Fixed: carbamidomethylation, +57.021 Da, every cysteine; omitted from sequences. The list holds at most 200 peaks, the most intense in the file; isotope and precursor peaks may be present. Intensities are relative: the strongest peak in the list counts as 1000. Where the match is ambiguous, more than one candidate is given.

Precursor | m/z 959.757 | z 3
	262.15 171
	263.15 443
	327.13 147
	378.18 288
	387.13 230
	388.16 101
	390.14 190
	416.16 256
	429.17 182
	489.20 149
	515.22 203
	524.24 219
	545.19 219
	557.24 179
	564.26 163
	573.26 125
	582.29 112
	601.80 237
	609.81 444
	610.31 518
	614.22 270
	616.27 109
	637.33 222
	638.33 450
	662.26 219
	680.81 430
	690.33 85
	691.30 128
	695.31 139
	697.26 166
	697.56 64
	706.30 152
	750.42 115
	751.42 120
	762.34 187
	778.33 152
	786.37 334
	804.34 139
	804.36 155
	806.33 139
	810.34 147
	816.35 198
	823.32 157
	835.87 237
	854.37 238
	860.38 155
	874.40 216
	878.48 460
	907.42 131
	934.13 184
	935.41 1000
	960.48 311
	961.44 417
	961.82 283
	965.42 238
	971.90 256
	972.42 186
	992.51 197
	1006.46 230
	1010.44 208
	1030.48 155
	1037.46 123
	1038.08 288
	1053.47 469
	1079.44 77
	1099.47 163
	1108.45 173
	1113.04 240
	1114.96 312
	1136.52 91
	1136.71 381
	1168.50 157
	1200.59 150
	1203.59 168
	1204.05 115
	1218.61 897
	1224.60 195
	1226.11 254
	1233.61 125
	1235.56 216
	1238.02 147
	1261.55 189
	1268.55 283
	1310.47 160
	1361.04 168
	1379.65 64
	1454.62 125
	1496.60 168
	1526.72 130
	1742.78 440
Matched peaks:
- 262.15: y2+
- 327.13: b3-H2O+
- 515.22: b5-H2O+
- 524.24: y4+
- 582.29: int PENQL
- 609.81: y10++
- 616.27: b6-H2O+
- 637.33: y5+
- 680.81: y11-H2O++
- 691.30: b7+
- 750.42: y6+
- 804.34: b8-H2O+
- 878.48: y7+
- 907.42: a9+
- 935.41: b9+
- 992.51: y8+
- 1006.46: b10+
- 1200.59: y10-H2O+
- 1218.61: y10+
- 1742.78: y14+
Call: TQDSTTGMLAEGCFCPENQLLFN[+0.9840]SR (probable)
Bond coverage: 11 of 24; Species: Mus musculus; Observed mass: 2876.249 Da; Stretches of unproven order: T1-G7, M8-L9, G12-C15, P16-E17, F22-N23, S24-R25

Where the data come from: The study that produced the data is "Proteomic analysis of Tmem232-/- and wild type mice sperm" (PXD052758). Species of origin: Mus musculus. Experimental condition: material: sperm from caudal epididymis; time: 8 weeks old; multiplexed genotypes: Tmem232 knockout and wild type. Digestion protease: trypsin. These spectra were measured on timsTOF Pro. Fragment m/z values are singly charged equivalents where a charge could be assigned, and as recorded otherwise.